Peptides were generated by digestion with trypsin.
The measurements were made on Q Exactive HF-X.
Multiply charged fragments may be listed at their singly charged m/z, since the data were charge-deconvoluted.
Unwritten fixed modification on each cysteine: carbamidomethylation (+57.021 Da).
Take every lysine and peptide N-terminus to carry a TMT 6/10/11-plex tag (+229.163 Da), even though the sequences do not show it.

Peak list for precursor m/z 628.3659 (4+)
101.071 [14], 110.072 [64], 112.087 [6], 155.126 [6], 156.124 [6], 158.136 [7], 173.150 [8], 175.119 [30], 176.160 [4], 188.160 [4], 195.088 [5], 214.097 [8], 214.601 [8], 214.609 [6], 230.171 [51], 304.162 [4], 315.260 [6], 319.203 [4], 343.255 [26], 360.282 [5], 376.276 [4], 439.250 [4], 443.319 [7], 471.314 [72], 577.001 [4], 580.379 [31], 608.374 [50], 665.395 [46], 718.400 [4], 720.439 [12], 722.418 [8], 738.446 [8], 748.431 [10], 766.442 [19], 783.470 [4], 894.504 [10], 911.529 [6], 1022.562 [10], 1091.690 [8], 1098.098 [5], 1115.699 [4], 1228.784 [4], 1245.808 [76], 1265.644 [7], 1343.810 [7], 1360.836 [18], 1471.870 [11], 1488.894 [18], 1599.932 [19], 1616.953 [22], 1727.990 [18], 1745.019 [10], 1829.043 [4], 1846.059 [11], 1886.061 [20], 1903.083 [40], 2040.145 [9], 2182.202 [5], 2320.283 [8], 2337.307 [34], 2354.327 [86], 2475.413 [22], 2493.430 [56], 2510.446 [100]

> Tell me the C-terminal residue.
R, that is, arginine.

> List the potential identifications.
LQHGTQQQDLNKKER (0.99)

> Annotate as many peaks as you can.
175.119 y1, 304.162 y2, 1245.808 y6, 1360.836 y7, 1488.894 y8, 1616.953 y9, 1745.019 y10, 1846.059 y11, 1903.083 y12, 2040.145 y13, 343.255 b1, 471.314 b2, 608.374 b3, 665.395 b4, 766.442 b5, 894.504 b6, 1022.562 b7, 1265.644 b9, 1115.699 y5-NH3, 1228.784 y6-NH3, 1343.810 y7-NH3, 1471.870 y8-NH3, 1599.932 y9-NH3, 1727.990 y10-NH3, 1829.043 y11-NH3, 1886.061 y12-NH3, 748.431 b5-H2O, 315.260 a1, 443.319 a2, 580.379 a3, 738.446 a5, 2510.446 precursor, 195.088 HG internal, 101.071 imm(Q), 110.072 imm(H), 112.087 imm(R-NH3), 230.171 tag ion

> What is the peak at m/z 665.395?
The peak at m/z 665.395 is assigned to b4, which represents the first 4 residues (LQHG), charge 1+.

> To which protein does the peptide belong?
Telomeric repeat-binding factor 1 (TERF1, P54274), residues 326 to 340.

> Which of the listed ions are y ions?
y1, y2, y6, y7, y8, y9, y10, y11, y12 and y13.

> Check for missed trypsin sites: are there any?
The sequence shows 2: after K12 and K13.